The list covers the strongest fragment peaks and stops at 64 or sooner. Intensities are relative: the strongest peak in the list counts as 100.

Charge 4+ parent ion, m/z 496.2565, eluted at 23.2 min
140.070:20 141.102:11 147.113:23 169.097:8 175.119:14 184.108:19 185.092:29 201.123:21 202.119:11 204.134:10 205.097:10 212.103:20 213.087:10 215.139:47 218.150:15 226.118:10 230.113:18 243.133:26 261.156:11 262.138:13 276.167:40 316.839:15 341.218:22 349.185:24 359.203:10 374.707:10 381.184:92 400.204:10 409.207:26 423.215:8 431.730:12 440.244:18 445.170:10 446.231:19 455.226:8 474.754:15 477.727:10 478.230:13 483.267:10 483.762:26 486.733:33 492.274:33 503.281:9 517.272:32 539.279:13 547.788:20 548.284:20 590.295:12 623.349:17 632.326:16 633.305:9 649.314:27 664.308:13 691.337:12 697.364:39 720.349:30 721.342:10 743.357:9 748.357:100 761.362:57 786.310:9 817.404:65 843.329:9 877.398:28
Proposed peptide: RKPPTANNSQAPATNSEAK
Match confidence: 0.90
Other candidates: nothing close
Mods: none | Theoretical neutral mass: 1980.9977 Da | Mass error: -0.4 ppm | Share of listed intensity explained: 25% | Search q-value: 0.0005 | Organism: Mus musculus | Neutral mass: 1980.997 Da | Order not shown by the fragments: R1-N8, T14-E17
Fragment ions: 147.113 y1 +K, 218.150 y2 +A, 649.314 y6, 720.349 y7 +A, 817.404 y8 +P, 409.207 y8^2, 440.244 b8^2, 483.762 b9^2 +S, 547.788 b10^2 +Q, 201.123 y2-17, 400.204 y8-18^2, 743.357 y15-18^2, 374.707 b7-17^2, 431.730 b8-17^2, 474.754 b9-18^2, 539.279 b10-17^2

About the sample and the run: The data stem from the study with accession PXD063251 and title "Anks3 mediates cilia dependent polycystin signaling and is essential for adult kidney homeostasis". The sample originates from Mus musculus. Conditions of this sample: strain: Pkd1 flox/flox; Pax8rtTA; TetOCre; material: primary kidney cell culture; extract: anti-Anks3 immunoprecipitate, 75 kDa gel band. Digestion: trypsin. Measurements were performed with Q Exactive Plus as the instrument.